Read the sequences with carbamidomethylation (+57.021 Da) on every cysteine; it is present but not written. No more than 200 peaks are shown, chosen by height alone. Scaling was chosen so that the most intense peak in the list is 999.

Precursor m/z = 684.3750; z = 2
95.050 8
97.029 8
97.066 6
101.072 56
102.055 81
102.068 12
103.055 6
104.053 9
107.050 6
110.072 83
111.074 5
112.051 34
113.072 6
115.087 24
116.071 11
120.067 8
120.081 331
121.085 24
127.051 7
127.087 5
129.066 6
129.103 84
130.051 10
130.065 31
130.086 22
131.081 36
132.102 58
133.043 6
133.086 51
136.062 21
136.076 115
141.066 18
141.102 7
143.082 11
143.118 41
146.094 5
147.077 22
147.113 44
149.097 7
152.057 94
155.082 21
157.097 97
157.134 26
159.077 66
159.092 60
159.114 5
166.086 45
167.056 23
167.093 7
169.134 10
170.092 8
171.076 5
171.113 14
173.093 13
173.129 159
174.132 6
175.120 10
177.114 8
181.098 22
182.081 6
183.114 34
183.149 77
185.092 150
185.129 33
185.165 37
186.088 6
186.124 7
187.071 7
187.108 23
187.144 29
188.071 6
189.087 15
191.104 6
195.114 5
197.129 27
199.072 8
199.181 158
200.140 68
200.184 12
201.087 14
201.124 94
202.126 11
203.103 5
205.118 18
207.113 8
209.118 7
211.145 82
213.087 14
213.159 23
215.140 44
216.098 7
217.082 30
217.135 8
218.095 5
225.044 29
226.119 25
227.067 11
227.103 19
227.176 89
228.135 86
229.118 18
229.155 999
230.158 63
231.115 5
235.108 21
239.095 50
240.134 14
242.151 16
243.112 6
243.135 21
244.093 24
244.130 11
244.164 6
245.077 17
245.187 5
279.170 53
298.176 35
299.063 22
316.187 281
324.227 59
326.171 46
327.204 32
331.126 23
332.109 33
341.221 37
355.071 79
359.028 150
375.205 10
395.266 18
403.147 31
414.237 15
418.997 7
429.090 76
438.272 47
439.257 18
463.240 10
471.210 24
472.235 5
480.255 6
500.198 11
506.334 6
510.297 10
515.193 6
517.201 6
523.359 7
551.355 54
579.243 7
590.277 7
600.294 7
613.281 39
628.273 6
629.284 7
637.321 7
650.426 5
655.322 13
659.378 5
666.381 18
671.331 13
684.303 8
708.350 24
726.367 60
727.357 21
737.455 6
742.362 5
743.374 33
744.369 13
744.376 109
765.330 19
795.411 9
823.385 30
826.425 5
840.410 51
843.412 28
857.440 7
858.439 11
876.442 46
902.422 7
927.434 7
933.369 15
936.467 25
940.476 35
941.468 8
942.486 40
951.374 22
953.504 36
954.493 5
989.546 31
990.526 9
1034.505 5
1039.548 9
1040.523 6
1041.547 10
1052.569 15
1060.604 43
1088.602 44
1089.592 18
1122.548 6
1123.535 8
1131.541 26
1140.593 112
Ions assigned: y1 = 132.102, y2 = 229.155, y3 = 316.187, b2 = 159.077, b4 = 403.147, b5 = 500.198, b6 = 613.281, b7 = 726.367, b8 = 840.410, b9 = 953.504, b10 = 1052.569, y2-H2O = 211.145, y3-H2O = 298.176, y7-H2O = 737.455, b2-H2O = 141.066, b8-NH3 = 823.385, b9-NH3 = 936.467, a2 = 131.081, int. PLL = 324.227, int. DPL = 326.171, int. NLV = 327.204, int. SED = 332.109, int. LLN = 341.221, int. NLVS = 414.237, int. PLLN = 438.272, int. DPLL = 439.257, int. PLLNL = 551.355, int. PLLNLV = 650.426, imm(E) = 102.055, y2+i = 230.158
Proposed peptides: {"ASEDPLLNLVSPL": 0.99}
Elemental formula: C61H102N14O21 | Calculated mass: 1366.7344 Da | Error: +0.8 ppm | Share of listed intensity explained: 34% | Source protein: Probable aminopeptidase NPEPL1 (Npepl1, Q6NSR8) | Organism: Mus musculus | Termini: one end was not made by the enzyme | Order not fixed by the main ion series: A1-S2, E3-D4

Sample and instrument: Sample origin: Mus musculus. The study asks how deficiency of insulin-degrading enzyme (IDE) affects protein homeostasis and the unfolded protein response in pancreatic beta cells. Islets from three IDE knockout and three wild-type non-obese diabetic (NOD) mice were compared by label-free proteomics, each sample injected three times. The sample: strain: NOD; material: pancreatic islets. The digestion used trypsin. Which instrument? timsTOF. Fragments with a clear isotope pattern were recalculated as singly charged ions.